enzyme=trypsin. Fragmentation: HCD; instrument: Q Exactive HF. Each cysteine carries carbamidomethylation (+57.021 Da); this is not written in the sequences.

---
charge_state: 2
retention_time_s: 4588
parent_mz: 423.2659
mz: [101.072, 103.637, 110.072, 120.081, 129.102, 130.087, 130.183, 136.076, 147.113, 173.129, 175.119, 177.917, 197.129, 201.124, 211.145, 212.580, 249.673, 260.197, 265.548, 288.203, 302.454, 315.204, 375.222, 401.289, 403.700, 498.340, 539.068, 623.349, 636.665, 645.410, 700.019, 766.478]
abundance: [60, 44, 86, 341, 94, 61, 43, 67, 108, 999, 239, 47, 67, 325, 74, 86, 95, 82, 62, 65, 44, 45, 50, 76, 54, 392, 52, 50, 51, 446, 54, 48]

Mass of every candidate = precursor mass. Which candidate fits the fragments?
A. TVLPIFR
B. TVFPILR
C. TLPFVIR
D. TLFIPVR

B fits best. Matched b and y fragment ions: 3 for A, 7 for B, 2 for C and 1 for D.

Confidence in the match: 99%
Assigned peaks:
- imm(F), 120.081
- a2+, 173.129
- y1+, 175.119
- b2+, 201.124
- int PI, 211.145
- y4++, 249.673
- y2+, 288.203
- y3+, 401.289
- y4+, 498.340
- y5+, 645.410